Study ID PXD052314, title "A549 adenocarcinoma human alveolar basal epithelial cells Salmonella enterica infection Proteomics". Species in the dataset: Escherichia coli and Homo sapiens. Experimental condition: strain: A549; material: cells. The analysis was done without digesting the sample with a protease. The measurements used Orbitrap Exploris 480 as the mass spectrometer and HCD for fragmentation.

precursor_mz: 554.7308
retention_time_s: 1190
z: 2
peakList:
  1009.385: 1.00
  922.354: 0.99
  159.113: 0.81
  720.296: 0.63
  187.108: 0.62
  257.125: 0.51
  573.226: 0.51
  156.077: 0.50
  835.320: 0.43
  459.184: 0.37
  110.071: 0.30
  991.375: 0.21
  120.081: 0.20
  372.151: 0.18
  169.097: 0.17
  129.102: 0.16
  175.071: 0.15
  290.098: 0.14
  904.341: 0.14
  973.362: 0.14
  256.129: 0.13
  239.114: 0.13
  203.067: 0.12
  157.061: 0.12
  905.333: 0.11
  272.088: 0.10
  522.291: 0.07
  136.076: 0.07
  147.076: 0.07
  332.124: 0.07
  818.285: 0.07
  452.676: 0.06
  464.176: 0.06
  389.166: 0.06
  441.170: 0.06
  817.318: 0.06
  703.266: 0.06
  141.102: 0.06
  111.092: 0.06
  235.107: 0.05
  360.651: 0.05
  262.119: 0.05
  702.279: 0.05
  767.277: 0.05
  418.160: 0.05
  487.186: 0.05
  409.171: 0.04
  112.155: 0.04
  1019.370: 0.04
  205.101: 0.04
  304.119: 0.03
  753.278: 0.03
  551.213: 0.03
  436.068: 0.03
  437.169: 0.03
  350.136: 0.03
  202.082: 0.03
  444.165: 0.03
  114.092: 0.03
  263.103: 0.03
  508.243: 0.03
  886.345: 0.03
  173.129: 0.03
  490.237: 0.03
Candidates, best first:
* VSSDFNSDTH (very high)
Formula: C45H65N13O20 | Calculated monoisotopic mass: 1107.4469 Da | Explained intensity: 89% | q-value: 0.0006 | From protein: Glyceraldehyde-3-phosphate dehydrogenase (GAPDH, P04406) | Residues: 282-291 | Protein's organism: Homo sapiens | Measured neutral mass: 1107.447 Da
Identified fragments: immonium H 110.07 | immonium F 120.08 | SS-CO internal 147.08 | y1 156.08 | SS-H2O internal 157.06 | a2 159.11 | b2-H2O 169.10 | SS internal 175.07 | b2 187.11 | NS internal 202.08 | SD internal 203.07 | DF-CO internal 235.11 | y2-H2O 239.11 | b3-H2O 256.13 | y2 257.13 | FN internal 262.12 | DF internal 263.10 | SSD-H2O internal 272.09 | SSD internal 290.10 | SDF-H2O internal 332.12 | SDF internal 350.14 | y6 2+ 360.65 | y3 372.15 | b4 389.17 | y7 2+ 418.16 | SSDF internal 437.17 | y4-H2O 441.17 | y8-H2O 2+ 452.68 | y4 459.18 | SDFN internal 464.18 | y5 573.23 | y6-H2O 702.28 | y6-NH3 703.27 | y6 720.30 | y7-H2O 817.32 | y7 835.32 | y8-H2O 904.34 | y8-NH3 905.33 | y8 922.35 | y9-H2O 991.38 | y9 1009.39